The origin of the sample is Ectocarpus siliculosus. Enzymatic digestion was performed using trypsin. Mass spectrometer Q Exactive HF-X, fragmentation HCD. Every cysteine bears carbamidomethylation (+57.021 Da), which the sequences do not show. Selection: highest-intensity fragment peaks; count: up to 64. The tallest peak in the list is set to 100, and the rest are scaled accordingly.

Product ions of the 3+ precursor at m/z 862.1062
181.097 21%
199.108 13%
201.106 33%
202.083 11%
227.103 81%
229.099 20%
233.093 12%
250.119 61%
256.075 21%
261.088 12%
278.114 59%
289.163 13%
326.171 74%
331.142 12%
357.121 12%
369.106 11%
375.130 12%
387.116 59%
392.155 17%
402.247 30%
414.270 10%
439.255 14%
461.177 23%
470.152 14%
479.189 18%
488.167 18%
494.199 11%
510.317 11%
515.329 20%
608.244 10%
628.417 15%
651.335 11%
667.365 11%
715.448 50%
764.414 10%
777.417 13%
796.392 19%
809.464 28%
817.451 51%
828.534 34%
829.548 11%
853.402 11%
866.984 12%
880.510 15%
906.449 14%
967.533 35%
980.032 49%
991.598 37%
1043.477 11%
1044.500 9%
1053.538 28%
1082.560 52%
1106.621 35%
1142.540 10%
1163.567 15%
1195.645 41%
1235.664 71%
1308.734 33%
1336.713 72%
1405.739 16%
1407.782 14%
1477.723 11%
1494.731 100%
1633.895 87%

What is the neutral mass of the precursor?
The value is 2583.297 Da, the product of (m/z − 1.00728) and 3.

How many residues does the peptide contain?
23 residues.

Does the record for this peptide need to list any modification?
Modifications to report: none.

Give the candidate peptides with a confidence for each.
1) NYNSFPEVPEVLLDSAGELHVVR (prob. 0.99)

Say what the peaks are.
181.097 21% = ?
199.108 13% = ?
201.106 33% = ?
202.083 11% = ?
227.103 81% = ?
229.099 20% = ?
233.093 12% = ?
250.119 61% = a2
256.075 21% = ?
261.088 12% = b2-NH3
278.114 59% = b2
289.163 13% = ?
326.171 74% = internal-PEV
331.142 12% = ?
357.121 12% = ?
369.106 11% = ?
375.130 12% = b3-NH3
387.116 59% = ?
392.155 17% = b3
402.247 30% = ?
414.270 10% = ?
439.255 14% = internal-PEVL
461.177 23% = b4-H2O
470.152 14% = ?
479.189 18% = b4
488.167 18% = ?
494.199 11% = ?
510.317 11% = y4
515.329 20% = ?
608.244 10% = b5-H2O
628.417 15% = ?
651.335 11% = internal-PEVPEV
667.365 11% = internal-PEVLLD
715.448 50% = ?
764.414 10% = ?
777.417 13% = ?
796.392 19% = ?
809.464 28% = y7
817.451 51% = y15++
828.534 34% = ?
829.548 11% = ?
853.402 11% = ?
866.984 12% = y16++
880.510 15% = ?
906.449 14% = ?
967.533 35% = y9
980.032 49% = y18++
991.598 37% = ?
1043.477 11% = ?
1044.500 9% = ?
1053.538 28% = ?
1082.560 52% = y10
1106.621 35% = ?
1142.540 10% = ?
1163.567 15% = ?
1195.645 41% = y11
1235.664 71% = ?
1308.734 33% = y12
1336.713 72% = ?
1405.739 16% = ?
1407.782 14% = ?
1477.723 11% = ?
1494.731 100% = ?
1633.895 87% = y15
Probably co-isolated: MPCTEDYLSLILNR (2+), giving 229.099 -> b2, 289.163 -> y2, 402.247 -> y3, 515.329 -> y4, 628.417 -> y5, 715.448 -> y6, 828.534 -> y7, 991.598 -> y8, 1106.621 -> y9, 1235.664 -> y10, 1336.713 -> y11